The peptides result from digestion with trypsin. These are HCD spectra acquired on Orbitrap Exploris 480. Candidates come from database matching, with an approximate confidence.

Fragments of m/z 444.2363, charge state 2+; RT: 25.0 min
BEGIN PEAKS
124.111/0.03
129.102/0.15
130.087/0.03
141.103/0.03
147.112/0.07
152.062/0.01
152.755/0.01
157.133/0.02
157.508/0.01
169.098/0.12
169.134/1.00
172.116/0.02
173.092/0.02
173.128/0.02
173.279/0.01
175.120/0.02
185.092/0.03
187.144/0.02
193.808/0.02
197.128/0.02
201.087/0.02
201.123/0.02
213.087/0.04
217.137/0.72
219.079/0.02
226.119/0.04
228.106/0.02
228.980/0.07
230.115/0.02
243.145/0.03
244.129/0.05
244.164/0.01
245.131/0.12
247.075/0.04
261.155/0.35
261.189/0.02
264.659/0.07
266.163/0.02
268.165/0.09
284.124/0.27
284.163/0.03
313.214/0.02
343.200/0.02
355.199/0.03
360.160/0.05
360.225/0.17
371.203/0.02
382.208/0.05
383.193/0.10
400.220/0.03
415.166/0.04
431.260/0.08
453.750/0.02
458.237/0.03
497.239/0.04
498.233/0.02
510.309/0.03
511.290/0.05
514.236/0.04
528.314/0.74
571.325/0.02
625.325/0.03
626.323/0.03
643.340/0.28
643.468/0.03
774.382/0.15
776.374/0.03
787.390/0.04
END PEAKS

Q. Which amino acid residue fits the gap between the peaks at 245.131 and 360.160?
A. They sit 115.029 apart, and that matches aspartate (D) (residue mass 115.027).

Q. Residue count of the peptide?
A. 8 residues in total.

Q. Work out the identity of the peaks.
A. {"147.112": "y1 +K", "261.155": "y2 +N", "360.225": "y3 +V", "431.260": "y4 +A", "528.314": "y5 +P", "264.659": "y5(2+)", "643.340": "y6 +D", "774.382": "y7 +M", "245.131": "b2 +LM", "360.160": "b3 +D", "129.102": "y1-H2O", "130.087": "y1-NH3", "243.145": "y2-H2O", "244.129": "y2-NH3", "343.200": "y3-NH3", "511.290": "y5-NH3", "625.325": "y6-H2O", "217.137": "a2", "141.103": "int PA-CO", "169.098": "int PA", "185.092": "int DP-CO", "213.087": "int DP", "219.079": "int MD-CO", "247.075": "int MD", "268.165": "int PAV", "284.124": "int DPA", "382.208": "int PAVN", "383.193": "int DPAV", "415.166": "int MDPA"}

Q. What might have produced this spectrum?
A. LMDPAVNK
Probability correct: 0.99

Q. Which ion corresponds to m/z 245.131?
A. What appears at m/z 245.131 is b2, namely the first 2 residues (LM), charge 1+.

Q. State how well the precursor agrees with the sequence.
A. Computed m/z 444.2364, giving -0.2 ppm error.

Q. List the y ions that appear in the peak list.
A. y1, y2, y3, y4, y5, y6 and y7.